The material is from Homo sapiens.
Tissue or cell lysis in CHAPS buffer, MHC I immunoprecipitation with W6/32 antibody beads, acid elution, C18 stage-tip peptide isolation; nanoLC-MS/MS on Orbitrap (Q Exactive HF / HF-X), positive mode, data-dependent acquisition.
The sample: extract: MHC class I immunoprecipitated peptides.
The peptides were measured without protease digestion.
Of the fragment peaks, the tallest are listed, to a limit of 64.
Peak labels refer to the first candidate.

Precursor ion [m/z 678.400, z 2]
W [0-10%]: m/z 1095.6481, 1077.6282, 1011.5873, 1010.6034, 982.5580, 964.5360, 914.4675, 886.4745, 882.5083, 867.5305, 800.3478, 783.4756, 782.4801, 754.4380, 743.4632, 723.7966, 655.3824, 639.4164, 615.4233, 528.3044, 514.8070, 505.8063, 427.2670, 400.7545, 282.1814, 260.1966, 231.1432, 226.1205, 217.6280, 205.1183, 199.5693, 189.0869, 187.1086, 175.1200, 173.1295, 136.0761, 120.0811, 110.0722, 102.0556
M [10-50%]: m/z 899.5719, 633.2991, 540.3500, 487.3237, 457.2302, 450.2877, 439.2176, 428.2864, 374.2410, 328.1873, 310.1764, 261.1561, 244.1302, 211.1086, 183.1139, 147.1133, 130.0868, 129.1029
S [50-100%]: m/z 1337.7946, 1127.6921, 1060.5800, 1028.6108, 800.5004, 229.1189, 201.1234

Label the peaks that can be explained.
147.1133 is y1 +K; 261.1561 is y2 +N; 374.2410 is y3 +I; 487.3237 is y4 +L; 615.4233 is y5 +K; 800.5004 is y7 +GQ; 400.7545 is y7++; 899.5719 is y8 +V; 450.2877 is y8++; 1028.6108 is y9 +E; 514.8070 is y9++; 229.1189 is b2 +EV; 328.1873 is b3 +V; 457.2302 is b4 +E; 982.5580 is b9; 1095.6481 is b10 +I; 129.1029 is y1-H2O; 130.0868 is y1-NH3; 244.1302 is y2-NH3; 783.4756 is y7-NH3; 1010.6034 is y9-H2O; 1011.5873 is y9-NH3; 505.8063 is y9-H2O++; 211.1086 is b2-H2O; 310.1764 is b3-H2O; 439.2176 is b4-H2O; 1077.6282 is b10-H2O; 102.0556 is a1; 201.1234 is a2; 427.2670 is GQKL internal

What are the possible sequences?
EVVEVGQKLINK, probability 0.99